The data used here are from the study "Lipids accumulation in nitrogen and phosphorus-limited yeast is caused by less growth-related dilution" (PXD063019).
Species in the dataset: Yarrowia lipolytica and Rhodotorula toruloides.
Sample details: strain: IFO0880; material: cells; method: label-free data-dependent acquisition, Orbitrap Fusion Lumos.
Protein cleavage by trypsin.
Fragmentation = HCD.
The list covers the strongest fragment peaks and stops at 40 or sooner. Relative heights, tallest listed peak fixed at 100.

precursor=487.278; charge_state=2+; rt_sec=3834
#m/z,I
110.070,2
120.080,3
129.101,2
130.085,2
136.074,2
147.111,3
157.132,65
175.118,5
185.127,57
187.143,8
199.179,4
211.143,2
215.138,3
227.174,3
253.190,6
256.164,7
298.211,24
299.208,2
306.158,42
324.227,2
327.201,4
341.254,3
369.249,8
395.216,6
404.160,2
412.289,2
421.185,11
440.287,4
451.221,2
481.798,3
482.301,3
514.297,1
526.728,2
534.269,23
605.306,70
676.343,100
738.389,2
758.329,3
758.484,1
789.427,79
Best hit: ALLAAIDMR (0.99)
PTMs: none | Monoisotopic mass: 972.5426 Da | Bonds covered: 7 of 8 | Measured neutral mass: 972.541 Da | Cleavage: one end was not made by the enzyme | Order not fixed by the main ion series: A1-L2
Peak assignments: 676.343 -> y6, 789.427 -> y7, 605.306 -> y5, 157.132 -> a2, 185.127 -> b2, 306.158 -> y2, 298.211 -> b3, 534.269 -> y4, 421.185 -> y3, 369.249 -> b4, 256.164 -> internal-LAA, 395.216 -> y7++, 175.118 -> y1, 199.179 -> internal-LL-CO, 440.287 -> b5, 227.174 -> internal-LL, 341.254 -> a4, 404.160 -> y3-NH3, 412.289 -> a5